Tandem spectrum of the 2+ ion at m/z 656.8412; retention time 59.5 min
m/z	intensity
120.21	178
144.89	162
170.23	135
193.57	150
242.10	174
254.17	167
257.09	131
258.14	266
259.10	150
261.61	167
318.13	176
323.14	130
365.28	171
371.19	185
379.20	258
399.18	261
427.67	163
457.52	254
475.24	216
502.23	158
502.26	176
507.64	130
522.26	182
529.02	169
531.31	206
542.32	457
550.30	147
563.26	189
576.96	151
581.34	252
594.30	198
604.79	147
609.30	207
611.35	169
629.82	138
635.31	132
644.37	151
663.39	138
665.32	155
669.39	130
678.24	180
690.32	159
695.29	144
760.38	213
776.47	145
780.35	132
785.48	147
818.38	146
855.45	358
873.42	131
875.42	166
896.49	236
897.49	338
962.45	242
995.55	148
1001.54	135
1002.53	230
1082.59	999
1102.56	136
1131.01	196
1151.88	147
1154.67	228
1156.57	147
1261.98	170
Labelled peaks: y7 896.49, y8 +V 995.55, y9 +S 1082.59, b3 +TES 318.13, y2-H2O 258.14, b4-H2O 399.18, b8-NH3 873.42
Top candidate: TESVLVNFFEK
Conf.: doubtful, 35%
Measured neutral mass: 1311.668 Da

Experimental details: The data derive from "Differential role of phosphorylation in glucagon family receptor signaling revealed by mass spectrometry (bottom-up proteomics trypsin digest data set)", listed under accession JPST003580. In terms of species, the sample is from Homo sapiens. Experimental condition: strain: FreeStyle 293-F; material: cells; treatment: glucagon (1-29); dose: 1 µM; time: 10 min. Proteolytic enzyme: trypsin.